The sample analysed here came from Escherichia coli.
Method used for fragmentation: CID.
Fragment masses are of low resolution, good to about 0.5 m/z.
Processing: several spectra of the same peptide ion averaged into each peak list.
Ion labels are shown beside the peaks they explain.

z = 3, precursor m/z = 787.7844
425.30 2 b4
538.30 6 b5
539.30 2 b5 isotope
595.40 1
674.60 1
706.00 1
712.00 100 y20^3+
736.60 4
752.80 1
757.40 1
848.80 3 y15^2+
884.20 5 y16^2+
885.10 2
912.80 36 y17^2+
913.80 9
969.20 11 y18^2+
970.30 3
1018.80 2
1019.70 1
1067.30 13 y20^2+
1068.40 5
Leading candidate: DLPVLGADTIVILNGEVLEKPR
Est. probability: 90%
Also possible: none
PTMs: none | Monoisotopic mass: 2360.3315 Da | Source protein: dTTP/UTP pyrophosphatase (yhdE, P25536) | Organism: Escherichia coli | Residues the ladder does not order: D1-L2, P3-V4, D8-R22